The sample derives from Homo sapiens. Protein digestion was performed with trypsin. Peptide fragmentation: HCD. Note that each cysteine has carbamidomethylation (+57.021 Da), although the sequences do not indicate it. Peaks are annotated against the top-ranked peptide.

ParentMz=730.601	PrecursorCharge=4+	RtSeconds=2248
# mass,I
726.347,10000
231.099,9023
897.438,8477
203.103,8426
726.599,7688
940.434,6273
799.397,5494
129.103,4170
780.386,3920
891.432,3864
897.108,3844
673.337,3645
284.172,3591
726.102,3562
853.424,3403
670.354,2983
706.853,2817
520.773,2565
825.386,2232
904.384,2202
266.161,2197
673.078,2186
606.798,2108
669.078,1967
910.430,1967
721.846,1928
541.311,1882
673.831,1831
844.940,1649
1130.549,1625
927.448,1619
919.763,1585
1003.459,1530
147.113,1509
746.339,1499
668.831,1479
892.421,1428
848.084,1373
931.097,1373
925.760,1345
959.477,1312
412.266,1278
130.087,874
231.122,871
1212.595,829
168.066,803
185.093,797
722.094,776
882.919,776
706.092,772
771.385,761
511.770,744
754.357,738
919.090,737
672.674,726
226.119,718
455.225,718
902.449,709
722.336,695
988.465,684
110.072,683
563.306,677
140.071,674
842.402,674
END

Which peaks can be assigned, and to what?
147.113	y1
284.172	y2
412.266	y3
541.311	y4
670.354	y5
799.397	y6
927.448	y7
520.773	y8²⁺
1212.595	y10
606.798	y10²⁺
706.853	y12²⁺
780.386	y13²⁺
672.674	y17³⁺
853.424	y22³⁺
897.108	y23³⁺
673.078	y23⁴⁺
231.099	b2
904.384	b8
1003.459	b9
882.919	b16²⁺
940.434	b17²⁺
129.103	y1-H2O
130.087	y1-NH3
266.161	y2-H2O
910.430	y7-NH3
455.225	y7-H2O²⁺
511.770	y8-H2O²⁺
771.385	y13-H2O²⁺
988.465	b18-NH3²⁺
203.103	a2
726.102	parent-H2O⁴⁺
726.347	parent-NH3⁴⁺
110.072	immonium H
726.599	parent-NH3⁴⁺ isotope
897.438	y23³⁺ isotope

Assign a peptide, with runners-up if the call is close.
TEMGNKNEVNDKFSIGDLQEEEKHK (99%)